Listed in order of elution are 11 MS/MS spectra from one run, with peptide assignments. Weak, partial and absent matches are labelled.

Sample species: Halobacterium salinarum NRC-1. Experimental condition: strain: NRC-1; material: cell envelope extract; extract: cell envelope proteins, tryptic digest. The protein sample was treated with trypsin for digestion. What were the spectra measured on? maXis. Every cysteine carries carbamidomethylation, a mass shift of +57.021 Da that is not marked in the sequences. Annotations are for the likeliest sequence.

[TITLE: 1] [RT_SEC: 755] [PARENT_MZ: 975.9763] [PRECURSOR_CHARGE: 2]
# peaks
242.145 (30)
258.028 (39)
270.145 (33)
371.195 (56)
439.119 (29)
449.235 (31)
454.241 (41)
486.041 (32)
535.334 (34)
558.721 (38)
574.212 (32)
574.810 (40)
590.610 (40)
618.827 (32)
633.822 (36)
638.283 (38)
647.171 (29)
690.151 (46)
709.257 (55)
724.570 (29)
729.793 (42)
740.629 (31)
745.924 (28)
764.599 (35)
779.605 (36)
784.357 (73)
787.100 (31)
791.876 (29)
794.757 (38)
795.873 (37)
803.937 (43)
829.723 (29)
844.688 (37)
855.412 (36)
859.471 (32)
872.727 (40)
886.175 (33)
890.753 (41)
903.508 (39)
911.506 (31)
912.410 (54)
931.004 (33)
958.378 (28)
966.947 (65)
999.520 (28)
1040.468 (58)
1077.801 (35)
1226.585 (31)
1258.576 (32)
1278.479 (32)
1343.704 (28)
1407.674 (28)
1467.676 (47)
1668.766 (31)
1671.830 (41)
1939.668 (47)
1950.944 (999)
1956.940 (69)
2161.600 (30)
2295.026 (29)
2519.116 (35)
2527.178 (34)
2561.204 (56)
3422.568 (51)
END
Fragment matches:
784.357 y6
912.410 y7
1040.468 y8
1467.676 y13
855.412 y15^2
371.195 b3
1950.944 prec
Peptide: IQEIADGAIQQHDDLER
ID confidence: good
Formula: C81H131N25O31
Intensity explained: 39%
Source protein: Transducer protein Htr6 (htr6, B0R461)
Protein's organism: Halobacterium salinarum
Residues the ladder does not order: I1-Q2, A5-I9, H12-R17

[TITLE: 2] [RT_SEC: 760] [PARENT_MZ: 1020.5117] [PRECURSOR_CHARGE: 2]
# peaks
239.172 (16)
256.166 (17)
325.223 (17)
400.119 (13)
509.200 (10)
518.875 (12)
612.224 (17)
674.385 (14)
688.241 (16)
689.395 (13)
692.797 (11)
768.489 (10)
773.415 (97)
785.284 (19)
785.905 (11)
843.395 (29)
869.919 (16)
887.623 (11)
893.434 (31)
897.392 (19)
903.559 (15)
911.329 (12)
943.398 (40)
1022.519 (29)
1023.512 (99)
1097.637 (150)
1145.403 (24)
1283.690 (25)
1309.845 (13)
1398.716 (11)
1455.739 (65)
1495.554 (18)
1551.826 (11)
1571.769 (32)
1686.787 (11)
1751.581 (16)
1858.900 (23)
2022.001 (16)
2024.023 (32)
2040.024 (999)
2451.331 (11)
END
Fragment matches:
773.415 y7
1097.637 y10
1283.690 y12
1398.716 y13
1455.739 y14
843.395 y16^2
256.166 b3
943.398 b10
2040.024 prec
325.223 internal-PVK
Peptide: ALAVDDGDGEPVKPSLETAR
ID confidence: good
Formula: C86H142N24O33
Intensity explained: 71%
Source protein: ABC-type transport system periplasmicsubstrate-binding protein (Probable substrate phosphate) (phoX, Q9HS10)
Protein's organism: Halobacterium salinarum
Residues the ladder does not order: A1-A3, G9-E10, P11-K13, P14-R20

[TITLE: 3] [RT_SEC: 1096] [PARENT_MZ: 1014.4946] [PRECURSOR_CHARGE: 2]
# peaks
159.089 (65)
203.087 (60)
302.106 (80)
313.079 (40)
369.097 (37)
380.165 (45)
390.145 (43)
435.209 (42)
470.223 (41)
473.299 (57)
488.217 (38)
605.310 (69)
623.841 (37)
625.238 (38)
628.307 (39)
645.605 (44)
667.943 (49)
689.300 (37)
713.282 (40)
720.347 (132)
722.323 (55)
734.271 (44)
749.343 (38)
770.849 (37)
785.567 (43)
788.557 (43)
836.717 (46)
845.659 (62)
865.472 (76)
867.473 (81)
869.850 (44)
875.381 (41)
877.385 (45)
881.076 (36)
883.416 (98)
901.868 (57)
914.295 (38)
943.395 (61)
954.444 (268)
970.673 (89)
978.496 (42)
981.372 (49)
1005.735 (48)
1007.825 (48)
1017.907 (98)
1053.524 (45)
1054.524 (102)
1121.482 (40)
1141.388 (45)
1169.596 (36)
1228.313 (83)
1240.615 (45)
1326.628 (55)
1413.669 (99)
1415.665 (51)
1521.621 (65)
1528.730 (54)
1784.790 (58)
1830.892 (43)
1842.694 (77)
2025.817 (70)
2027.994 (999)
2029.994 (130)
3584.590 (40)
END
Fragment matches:
605.310 y6
720.347 y7
883.416 y8
954.444 y9
1053.524 y10
1326.628 y13
1413.669 y14
1528.730 y15
1784.790 y17-NH3
159.089 imm W
Peptide: ILSWDSSSVVAYDATTGQK
ID confidence: good
Formula: C89H138N22O32
Intensity explained: 20%
Source protein: PQQ repeat protein (VNG_6297C, Q9HHP3)
Protein's organism: Halobacterium salinarum
Residues the ladder does not order: I1-W4, S7-V9, A14-K19

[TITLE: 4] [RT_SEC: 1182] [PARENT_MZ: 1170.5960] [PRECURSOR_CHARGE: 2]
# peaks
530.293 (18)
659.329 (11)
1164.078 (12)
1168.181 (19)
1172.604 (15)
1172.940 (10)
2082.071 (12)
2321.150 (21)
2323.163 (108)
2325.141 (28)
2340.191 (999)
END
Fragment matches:
2340.191 prec
Peptide: QEITNWSELGGPDRDILALGR
ID confidence: tentative

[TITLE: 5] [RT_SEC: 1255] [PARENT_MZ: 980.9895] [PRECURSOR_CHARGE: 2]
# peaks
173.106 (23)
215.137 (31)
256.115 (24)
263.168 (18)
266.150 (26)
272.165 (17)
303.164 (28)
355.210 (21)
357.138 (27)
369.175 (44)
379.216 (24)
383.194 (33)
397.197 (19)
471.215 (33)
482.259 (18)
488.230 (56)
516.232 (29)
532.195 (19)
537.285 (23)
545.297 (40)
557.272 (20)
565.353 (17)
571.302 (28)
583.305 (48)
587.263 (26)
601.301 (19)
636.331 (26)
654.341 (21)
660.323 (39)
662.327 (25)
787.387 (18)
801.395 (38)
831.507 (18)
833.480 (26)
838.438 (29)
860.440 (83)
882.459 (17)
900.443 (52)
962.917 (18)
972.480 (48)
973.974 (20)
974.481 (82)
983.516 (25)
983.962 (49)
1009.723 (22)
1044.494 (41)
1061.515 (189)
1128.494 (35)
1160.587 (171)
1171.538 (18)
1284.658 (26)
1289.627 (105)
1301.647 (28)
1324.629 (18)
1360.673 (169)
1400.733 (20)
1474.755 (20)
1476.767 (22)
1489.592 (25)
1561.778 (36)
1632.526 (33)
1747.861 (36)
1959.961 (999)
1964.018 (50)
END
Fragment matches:
545.297 y4
660.323 y5
860.440 y7
974.481 y8
1061.515 y9
1160.587 y10
1289.627 y11
1360.673 y12
215.137 b2
488.230 b5
801.395 b8
900.443 b9
1301.647 b13
1044.494 y9-NH3
383.194 b4-H2O
583.305 b6-H2O
654.341 b7-H2O
882.459 b9-H2O
1171.538 b12-NH3
972.480 prec-NH3^2
Peptide: TIADSIAEVSNSIDEIQR
ID confidence: firm
Formula: C81H137N23O33
Intensity explained: 38%
Source protein: Sensory rhodopsin I transducer (htr1, P0DMI3)
Protein's organism: Halobacterium salinarum
Residues the ladder does not order: T1-I2, A3-S5, S12-I13, E15-R18

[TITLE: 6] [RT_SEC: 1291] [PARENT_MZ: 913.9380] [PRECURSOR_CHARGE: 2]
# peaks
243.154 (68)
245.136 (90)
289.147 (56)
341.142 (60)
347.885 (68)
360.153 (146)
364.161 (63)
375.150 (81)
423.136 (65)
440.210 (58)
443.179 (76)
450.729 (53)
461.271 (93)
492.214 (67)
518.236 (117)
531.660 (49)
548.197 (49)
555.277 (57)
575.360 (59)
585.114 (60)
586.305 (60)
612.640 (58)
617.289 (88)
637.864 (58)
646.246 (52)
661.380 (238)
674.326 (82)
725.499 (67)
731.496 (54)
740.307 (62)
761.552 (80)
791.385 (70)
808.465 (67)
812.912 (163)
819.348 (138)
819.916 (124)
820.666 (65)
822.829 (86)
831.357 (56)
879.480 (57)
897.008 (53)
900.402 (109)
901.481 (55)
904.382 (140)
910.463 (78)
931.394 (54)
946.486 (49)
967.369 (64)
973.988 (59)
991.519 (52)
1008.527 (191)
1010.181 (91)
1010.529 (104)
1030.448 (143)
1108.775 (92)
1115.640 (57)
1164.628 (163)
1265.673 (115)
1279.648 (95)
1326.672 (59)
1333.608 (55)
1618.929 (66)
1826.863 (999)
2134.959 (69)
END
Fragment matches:
461.271 y4
661.380 y6
808.465 y7
879.480 y8
1008.527 y9
1164.628 y11
1265.673 y12
812.912 y15^2
819.348 b8
991.519 y9-NH3
360.153 internal-DPF
617.289 internal-PFDTGV
Peptide: SDPFDTGVEAFSLSLNK
ID confidence: firm
Formula: C81H123N19O29
Intensity explained: 24%
Source protein: TRAP-type transport system permease protein (VNG_0537C, Q9HRU7)
Protein's organism: Halobacterium salinarum
Residues the ladder does not order: S1-D2, P3-D5, G7-V8, S12-L13, S14-K17

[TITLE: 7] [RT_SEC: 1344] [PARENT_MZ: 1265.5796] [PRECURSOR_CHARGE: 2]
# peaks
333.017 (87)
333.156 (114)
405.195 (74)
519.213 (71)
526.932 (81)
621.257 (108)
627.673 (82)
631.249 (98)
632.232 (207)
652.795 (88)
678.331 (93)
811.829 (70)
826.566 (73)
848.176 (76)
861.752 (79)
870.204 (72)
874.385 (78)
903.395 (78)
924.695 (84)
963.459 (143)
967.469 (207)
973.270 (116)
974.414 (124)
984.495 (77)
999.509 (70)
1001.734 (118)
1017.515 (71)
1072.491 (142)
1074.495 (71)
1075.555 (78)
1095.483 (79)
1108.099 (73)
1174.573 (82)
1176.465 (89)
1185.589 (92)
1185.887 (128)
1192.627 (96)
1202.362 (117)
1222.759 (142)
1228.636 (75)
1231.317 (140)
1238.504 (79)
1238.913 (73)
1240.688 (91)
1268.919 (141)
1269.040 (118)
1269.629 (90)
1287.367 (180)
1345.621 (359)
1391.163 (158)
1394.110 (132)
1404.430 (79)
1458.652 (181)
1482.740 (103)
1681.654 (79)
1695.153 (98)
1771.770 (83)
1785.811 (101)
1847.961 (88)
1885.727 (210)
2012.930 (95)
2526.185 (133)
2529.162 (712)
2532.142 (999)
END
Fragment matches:
1458.652 y12
333.156 b3
519.213 b5
1072.491 b10
1185.589 b11
1482.740 b14
Peptide: ANFADEPDIVIPTVYEEYSSDR
ID confidence: tentative

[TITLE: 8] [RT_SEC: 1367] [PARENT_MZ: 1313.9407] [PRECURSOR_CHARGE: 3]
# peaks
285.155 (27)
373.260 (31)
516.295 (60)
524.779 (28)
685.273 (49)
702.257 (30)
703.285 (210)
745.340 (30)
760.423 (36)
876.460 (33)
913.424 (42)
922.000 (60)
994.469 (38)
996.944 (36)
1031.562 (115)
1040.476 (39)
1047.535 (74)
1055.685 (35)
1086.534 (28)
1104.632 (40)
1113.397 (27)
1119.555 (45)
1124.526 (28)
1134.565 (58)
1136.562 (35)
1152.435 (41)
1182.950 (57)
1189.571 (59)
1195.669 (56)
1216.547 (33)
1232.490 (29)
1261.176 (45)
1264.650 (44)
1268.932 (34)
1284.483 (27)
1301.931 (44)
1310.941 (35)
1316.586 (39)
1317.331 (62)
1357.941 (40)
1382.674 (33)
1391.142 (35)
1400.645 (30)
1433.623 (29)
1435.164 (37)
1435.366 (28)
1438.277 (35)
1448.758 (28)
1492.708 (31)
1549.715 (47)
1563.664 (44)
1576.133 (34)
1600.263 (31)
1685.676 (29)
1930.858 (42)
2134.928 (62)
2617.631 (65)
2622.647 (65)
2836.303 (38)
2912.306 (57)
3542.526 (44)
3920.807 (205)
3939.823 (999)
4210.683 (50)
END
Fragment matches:
373.260 y3
760.423 y7
1189.571 y11
2912.306 y27
1549.715 y29^2
3542.526 y33
285.155 b4
2134.928 b21
1124.526 b22^2
1433.623 b28^2
1391.142 y26-H2O^2
994.469 b20-H2O^2
1216.547 b24-H2O^2
Peptide: AAAAIEDTVDAIEDANHGIQEISDATEDQADATQSVVR
ID confidence: tentative

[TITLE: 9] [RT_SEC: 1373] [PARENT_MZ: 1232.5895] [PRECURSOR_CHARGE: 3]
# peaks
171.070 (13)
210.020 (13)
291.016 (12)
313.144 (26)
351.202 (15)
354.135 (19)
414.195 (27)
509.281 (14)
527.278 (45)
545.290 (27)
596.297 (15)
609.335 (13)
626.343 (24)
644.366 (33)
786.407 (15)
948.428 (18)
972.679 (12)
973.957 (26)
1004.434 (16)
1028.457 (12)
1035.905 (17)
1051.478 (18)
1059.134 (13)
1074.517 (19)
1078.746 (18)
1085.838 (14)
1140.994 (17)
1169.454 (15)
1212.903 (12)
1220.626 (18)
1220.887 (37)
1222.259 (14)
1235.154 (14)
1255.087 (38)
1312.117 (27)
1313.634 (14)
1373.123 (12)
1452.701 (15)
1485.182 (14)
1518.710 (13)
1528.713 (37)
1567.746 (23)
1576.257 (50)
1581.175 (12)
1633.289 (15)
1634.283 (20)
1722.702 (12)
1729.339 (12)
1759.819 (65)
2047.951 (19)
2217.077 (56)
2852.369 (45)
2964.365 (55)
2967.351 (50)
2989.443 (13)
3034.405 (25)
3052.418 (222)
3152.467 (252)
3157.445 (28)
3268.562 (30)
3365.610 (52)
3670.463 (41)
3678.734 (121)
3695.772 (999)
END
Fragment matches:
1759.819 y14
2217.077 y18
1255.087 y20^2
3052.418 y25
1576.257 y26^2
3365.610 y28
545.290 b6
644.366 b7
3034.405 y25-H2O
1567.746 y26-NH3^2
414.195 b5-H2O
527.278 b6-H2O
626.343 b7-H2O
3695.772 prec
Peptide: TAASTIVSNTQLEYGLTWPNHSWM(+15.99)QIEQQFAK
ID confidence: tentative

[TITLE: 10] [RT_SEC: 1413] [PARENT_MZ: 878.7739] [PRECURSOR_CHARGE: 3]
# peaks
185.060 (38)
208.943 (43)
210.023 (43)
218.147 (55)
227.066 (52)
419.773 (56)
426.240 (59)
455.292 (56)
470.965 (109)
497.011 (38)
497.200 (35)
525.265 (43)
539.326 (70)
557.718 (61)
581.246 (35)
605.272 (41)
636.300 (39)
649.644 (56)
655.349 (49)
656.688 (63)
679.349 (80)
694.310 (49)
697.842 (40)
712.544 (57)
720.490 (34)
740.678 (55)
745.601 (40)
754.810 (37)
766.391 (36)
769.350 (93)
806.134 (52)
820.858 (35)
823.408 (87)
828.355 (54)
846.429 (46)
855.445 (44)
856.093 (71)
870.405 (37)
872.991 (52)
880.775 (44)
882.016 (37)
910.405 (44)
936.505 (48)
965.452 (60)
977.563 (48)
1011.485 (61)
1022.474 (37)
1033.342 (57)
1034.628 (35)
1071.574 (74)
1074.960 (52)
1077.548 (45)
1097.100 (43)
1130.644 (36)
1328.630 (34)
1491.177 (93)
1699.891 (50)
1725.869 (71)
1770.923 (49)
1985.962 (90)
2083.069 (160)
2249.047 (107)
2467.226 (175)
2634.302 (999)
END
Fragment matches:
218.147 y2
846.429 y7
1699.891 y16
1770.923 y17
Peptide: APPSEAPDVAALGAEVEALREDLDAK
ID confidence: tentative

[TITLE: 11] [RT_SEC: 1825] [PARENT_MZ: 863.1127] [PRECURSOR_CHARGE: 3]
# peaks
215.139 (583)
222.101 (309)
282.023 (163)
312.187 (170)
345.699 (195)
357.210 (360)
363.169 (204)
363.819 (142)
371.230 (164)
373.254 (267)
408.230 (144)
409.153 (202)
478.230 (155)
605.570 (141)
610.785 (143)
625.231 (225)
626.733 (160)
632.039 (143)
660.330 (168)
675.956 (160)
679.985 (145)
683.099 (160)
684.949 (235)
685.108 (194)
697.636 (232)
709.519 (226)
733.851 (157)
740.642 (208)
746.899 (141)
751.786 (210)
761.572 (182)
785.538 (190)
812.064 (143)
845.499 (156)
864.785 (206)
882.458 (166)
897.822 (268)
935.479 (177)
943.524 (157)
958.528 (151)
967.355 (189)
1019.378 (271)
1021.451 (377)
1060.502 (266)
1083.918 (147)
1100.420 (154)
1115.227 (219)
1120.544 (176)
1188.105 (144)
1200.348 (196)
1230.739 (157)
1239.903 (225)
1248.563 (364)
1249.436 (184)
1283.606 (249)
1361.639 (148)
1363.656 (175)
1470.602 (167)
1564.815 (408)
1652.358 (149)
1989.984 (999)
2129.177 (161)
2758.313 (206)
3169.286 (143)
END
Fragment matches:
1060.502 y9
1248.563 y11
1361.639 y12
1989.984 y17
215.139 b2
357.210 b4
Peptide: TLAAIQPFVWVIGMTLMSNAMHR
ID confidence: good
Formula: C117H187N31O29S3
Intensity explained: 20%
Source protein: Ba3-type terminal oxidase subunit I (cbaA, A0A510N8L2)
Protein's organism: Halobacterium salinarum
Residues the ladder does not order: T1-L2, I5-Q6, P7-V11, G13-M14, T15-R23